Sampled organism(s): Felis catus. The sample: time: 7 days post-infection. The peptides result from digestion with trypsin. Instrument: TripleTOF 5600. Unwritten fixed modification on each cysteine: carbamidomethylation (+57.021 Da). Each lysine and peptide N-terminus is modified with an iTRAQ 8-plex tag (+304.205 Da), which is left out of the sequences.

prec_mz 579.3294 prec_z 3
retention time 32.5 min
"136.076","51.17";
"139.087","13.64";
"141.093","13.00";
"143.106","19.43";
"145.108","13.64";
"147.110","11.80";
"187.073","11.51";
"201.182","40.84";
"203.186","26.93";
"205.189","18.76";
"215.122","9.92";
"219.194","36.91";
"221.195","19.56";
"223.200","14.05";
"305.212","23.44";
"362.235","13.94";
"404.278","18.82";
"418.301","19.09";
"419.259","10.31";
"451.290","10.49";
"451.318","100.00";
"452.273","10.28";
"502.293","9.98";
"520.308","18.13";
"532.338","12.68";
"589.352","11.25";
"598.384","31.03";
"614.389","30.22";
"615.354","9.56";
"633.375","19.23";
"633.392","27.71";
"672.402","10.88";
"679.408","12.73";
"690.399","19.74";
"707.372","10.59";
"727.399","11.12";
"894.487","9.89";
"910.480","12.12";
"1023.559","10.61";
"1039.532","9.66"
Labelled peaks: 451.318 [y1 +K]; 614.389 [y2 +Y]; 362.235 [b1 +G]; 419.259 [b2 +G]; 520.308 [b3 +T]; 633.392 [b4 +L]; 894.487 [b7 +FGG]; 1023.559 [b8 +E]; 502.293 [b3-H2O]; 136.076 [imm(Y)]; 305.212 [cleaved tag]
Match: GGTLFGGEVYK
Certainty: almost certain, 99%
Could also be: none found
Precursor error: -5.9 ppm
Observed mass: 1734.966 Da
Stretches of unproven order: F5-G7